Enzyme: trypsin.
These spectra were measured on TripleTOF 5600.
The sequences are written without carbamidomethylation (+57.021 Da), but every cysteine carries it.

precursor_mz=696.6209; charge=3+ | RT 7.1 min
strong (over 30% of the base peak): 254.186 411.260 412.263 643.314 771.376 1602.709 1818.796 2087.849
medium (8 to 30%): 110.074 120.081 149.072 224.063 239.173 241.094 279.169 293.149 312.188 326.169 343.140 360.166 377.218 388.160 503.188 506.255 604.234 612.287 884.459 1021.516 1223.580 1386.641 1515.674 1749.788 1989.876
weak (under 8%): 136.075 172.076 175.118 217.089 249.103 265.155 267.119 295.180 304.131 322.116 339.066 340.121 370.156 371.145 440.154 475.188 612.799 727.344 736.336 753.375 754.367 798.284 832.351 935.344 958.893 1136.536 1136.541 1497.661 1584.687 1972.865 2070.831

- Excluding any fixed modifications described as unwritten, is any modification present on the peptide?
  Yes - phosphorylation on S3.

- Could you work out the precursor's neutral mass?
  2086.841 Da, which is the difference m/z − 1.00728 multiplied by 3.

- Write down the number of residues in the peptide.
  17 residues long.

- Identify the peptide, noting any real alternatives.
  GNS(ph)FSEYSDHIQHETTR (0.90); alternatively GNSFS(ph)EYSDHIQHETTR (0.05)
The fragments leave the site open.

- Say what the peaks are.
  2087.849 [p]; 771.376 [y6]; 1602.709 [y13]; 643.314 [y5]; 1818.796 [y15-H3PO4]; 1021.516 [y8]; 1386.641 [y11]; 241.094 [b3-H3PO4]; 884.459 [y7]; 506.255 [y4]; 612.287 [y10^2]; 110.074 [Imm-H]; 1749.788 [y14]; 388.160 [b4-H3PO4]; 503.188 [internal YSDH]; 377.218 [y3]; 1223.580 [y10]; 120.081 [Imm-F]; 1515.674 [y12]; 604.234 [b6-H3PO4]; 475.188 [b5-H3PO4]; 175.118 [y1]; 753.375 [y6-H2O]; 136.075 [Imm-Y]; 339.066 [b3]; 1497.661 [y12-H2O]; 1584.687 [y13-H2O]; 1136.541 [y9]; 958.893 [y15^2]

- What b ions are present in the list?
  b3.

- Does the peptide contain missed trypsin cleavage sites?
  No.